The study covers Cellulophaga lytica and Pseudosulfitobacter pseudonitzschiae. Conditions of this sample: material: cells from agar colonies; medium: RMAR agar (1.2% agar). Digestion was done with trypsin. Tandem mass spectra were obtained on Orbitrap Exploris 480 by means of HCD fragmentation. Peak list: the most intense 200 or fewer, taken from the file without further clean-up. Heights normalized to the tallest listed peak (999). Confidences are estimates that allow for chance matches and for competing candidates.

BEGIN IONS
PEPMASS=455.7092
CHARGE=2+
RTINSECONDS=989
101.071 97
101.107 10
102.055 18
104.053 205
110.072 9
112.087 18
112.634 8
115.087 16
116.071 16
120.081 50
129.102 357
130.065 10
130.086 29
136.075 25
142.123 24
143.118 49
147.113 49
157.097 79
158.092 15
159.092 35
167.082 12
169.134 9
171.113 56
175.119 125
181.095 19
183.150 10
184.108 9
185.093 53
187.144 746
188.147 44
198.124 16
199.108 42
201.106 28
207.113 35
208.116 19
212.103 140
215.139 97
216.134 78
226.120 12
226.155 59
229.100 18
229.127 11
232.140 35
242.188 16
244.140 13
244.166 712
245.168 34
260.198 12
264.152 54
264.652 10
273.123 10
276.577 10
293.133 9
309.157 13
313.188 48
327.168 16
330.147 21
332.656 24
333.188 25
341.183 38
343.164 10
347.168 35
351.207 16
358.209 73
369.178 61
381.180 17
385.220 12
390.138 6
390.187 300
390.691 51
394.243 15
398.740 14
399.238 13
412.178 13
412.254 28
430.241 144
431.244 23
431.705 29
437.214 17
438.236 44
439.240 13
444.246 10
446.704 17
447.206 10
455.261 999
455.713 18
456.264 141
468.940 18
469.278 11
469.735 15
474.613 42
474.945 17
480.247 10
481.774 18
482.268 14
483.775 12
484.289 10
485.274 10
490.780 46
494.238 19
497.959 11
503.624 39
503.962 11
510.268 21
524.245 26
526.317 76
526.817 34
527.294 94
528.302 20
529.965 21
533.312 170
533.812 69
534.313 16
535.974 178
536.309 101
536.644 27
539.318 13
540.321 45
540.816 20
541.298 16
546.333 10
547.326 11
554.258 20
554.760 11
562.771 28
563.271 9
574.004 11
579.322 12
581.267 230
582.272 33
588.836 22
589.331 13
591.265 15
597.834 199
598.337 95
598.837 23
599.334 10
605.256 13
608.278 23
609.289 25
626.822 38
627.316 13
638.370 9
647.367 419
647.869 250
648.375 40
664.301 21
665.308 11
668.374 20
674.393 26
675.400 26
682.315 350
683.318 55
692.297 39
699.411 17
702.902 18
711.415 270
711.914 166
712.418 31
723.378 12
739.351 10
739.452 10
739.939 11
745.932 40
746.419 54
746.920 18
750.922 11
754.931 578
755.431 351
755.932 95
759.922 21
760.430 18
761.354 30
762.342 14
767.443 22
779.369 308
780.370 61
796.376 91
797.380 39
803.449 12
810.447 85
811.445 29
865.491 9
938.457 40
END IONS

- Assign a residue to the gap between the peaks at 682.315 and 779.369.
  Peak-to-peak difference 97.054; matches proline (P), residue mass 97.053.

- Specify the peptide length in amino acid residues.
  8 residues long.

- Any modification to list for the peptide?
  The answer is no.

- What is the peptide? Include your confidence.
  MPTGSFDR - confident

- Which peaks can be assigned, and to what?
  y6: 682.315
y7: 779.369
y7^2+: 390.187
y5: 581.267
immonium M: 104.053
y1: 175.119
y7 isotope: 780.370
y6 isotope: 683.318
y7^2+ isotope: 390.691
immonium F: 120.081
y5 isotope: 582.272
y7-H2O: 761.354
a2: 201.106
y4: 524.245
y6-H2O^2+: 332.656
b3: 330.147
y6-H2O: 664.301
b2: 229.100
immonium R-NH3: 112.087
prec-H2O^2+: 446.704
y3: 437.214
y7-H2O^2+: 381.180
y1-NH3: 158.092
y7-NH3: 762.342
int PTGSFD: 605.256
y6-H2O isotope: 665.308
int PTGS: 343.164
prec-H2O^2+ isotope: 447.206
Apparently also in the isolation window: TLPSKVEVRPSVPPSAR (4+, m/z 455.77): b2 215.139, y3 333.188, y4 430.241, y5 527.294, b7 755.431, y8 810.447